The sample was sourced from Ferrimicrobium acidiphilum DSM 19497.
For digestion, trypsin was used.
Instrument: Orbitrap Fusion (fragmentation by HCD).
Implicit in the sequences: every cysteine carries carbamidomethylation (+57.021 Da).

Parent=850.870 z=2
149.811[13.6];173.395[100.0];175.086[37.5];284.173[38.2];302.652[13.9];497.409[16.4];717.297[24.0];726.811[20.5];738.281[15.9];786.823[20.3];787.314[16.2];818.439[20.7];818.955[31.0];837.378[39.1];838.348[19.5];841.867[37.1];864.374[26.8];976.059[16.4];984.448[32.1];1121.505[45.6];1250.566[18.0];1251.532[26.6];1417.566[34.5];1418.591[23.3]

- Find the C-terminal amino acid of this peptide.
  Lysine, K.

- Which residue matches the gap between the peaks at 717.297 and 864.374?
  The gap is 147.077, which matches phenylalanine (F), residue mass 147.068.

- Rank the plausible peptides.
  TFW[+15.9949]EHFSYSTDHK
Confidence: highly likely, 90%
Not ruled out: none

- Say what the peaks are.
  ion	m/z
y2	284.173
b5	717.297
y11^2	726.811
y7	837.378
precursor-H2O^2	841.867
b6	864.374
y8	984.448
y9	1121.505
y10	1250.566
b11	1417.566

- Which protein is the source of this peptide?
  Cytochrome c oxidase subunit 1 (ctaD2, A0A0D8FS82), residues 111 to 123.

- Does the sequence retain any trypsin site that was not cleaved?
  No missed sites.

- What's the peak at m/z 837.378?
  For m/z 837.378, the assignment is y7: the last 7 residues (SYSTDHK), charge 1+.

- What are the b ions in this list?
  b5, b6 and b11.